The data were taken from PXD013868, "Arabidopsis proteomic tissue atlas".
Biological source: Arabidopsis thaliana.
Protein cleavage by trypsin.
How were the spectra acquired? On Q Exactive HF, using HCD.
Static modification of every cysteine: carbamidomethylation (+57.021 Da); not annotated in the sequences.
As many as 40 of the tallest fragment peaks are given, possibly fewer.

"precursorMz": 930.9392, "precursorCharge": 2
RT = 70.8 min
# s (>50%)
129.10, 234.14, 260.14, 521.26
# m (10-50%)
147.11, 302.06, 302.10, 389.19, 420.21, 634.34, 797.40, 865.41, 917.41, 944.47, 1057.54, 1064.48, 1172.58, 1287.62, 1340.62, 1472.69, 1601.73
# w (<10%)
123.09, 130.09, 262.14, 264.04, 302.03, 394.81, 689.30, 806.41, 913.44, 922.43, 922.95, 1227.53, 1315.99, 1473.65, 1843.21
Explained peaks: y(1)-18 at 129.10 | y(1)-17 at 130.09 | y(1) at 147.11 | y(2) at 234.14 | b(2) at 260.14 | b(3) at 389.19 | y(4) at 420.21 | y(5) at 521.26 | y(6) at 634.34 | b(6) at 689.30 | y(7) at 797.40 | y(15)^2+ at 865.41 | b(8) at 917.41 | prec-17^2+ at 922.43 | y(8) at 944.47 | y(9) at 1057.54 | b(9) at 1064.48 | y(10) at 1172.58 | b(10) at 1227.53 | y(11) at 1287.62 | b(11) at 1340.62 | y(13) at 1472.69 | y(14) at 1601.73
Proposed peptide: MKEGQN[+0.9840]DIFYITGESK
Confidence: 0.98
Modified residues: deamidation on N6 | Molecular formula: C81H125N19O29S | Calculated monoisotopic mass: 1859.8611 Da | Precursor error: +1.5 ppm